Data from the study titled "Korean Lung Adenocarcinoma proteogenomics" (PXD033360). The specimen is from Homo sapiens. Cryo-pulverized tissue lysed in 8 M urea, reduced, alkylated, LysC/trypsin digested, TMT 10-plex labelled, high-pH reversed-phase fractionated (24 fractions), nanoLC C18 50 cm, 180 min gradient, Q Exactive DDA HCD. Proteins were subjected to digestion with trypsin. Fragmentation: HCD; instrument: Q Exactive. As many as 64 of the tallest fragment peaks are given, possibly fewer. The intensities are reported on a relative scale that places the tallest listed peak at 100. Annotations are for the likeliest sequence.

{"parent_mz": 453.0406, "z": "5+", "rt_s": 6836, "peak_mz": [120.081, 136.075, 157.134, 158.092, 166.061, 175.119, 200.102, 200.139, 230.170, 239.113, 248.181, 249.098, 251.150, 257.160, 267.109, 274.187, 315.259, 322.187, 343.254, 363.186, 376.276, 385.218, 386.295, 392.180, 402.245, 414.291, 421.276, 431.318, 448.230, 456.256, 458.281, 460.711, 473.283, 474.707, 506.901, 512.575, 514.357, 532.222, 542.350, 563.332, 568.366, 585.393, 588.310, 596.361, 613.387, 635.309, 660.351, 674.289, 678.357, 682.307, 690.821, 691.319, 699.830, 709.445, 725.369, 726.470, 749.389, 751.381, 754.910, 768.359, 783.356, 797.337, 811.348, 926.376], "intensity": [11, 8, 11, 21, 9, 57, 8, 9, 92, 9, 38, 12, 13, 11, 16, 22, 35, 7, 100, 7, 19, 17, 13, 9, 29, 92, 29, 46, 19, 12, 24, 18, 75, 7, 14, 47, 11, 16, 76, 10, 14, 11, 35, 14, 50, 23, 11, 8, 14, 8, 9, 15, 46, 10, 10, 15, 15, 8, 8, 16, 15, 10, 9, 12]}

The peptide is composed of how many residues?
Length: 17 residues.

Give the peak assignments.
175.119 y1
274.187 y2
402.245 y3
473.283 y4
588.310 y5
725.369 y6
363.186 y6++
635.309 y10++
699.830 y11++
768.359 y12++
512.575 y12+++
343.254 b1
414.291 b2
542.350 b3
613.387 b4
726.470 b5
158.092 y1-NH3
257.160 y2-NH3
385.218 y3-NH3
456.256 y4-NH3
690.821 y11-H2O++
691.319 y11-NH3++
596.361 b4-NH3
709.445 b5-NH3
315.259 a1
386.295 a2
514.357 a3
585.393 a4
200.102 int. AQ
239.113 int. HE-CO
249.098 int. HE-H2O
251.150 int. LH
267.109 int. HE
322.187 int. ALH
230.170 whole tag

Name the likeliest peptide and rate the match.
#1 (tmt)-LAQALHEMREQHDAQVR - near certain

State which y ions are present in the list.
y1, y2, y3, y4, y5, y6, y10, y11 and y12.

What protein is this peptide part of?
Lamin-B1 (LMNB1, P20700), residues 242 to 258.

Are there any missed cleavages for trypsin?
Uncut after R9; total 1.